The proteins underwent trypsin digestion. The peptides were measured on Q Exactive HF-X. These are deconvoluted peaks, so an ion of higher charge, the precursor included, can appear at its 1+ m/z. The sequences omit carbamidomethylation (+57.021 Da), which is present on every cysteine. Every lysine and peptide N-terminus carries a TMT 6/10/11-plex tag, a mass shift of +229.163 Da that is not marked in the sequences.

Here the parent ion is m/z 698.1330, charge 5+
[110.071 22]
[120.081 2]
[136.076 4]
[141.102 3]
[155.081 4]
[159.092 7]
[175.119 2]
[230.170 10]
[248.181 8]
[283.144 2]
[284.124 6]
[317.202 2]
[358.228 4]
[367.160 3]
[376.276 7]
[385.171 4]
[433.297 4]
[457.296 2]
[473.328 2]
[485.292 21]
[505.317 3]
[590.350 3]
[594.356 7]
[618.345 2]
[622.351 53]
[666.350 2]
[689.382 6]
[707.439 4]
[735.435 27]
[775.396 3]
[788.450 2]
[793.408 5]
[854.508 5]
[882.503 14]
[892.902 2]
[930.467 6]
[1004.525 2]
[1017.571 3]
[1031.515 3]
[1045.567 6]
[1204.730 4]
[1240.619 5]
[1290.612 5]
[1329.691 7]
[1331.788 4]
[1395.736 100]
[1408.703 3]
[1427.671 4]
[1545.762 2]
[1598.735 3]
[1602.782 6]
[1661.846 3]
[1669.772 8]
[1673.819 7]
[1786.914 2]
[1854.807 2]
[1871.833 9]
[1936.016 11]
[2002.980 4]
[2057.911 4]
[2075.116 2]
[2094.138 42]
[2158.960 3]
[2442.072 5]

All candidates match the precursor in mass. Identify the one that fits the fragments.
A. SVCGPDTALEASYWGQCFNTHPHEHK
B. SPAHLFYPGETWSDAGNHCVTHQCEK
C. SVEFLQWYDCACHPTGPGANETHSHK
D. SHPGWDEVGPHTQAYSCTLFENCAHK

Answer B: SPAHLFYPGETWSDAGNHCVTHQCEK.

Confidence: 0.99
Ions assigned: immonium H 110.07, immonium F 120.08, immonium Y 136.08, internal-PG 155.08, immonium W 159.09, cleaved tag 230.17, internal-PGE 284.12, b1 317.20, y1 376.28, internal-PGET 385.17, a3 457.30, b3 485.29, y2 505.32, a4 594.36, b4 622.35, a5 707.44, b5 735.44, y4-H2O 775.40, y4 793.41, a6 854.51, b6 882.50, y13²⁺ 892.90, y5 930.47, a7 1017.57, y6 1031.52, b7 1045.57, y8 1290.61, y9 1427.67, y11 1598.74, y12 1669.77, y14-NH3 1854.81, y14 1871.83, y15 2057.91, y16 2158.96, y19 2442.07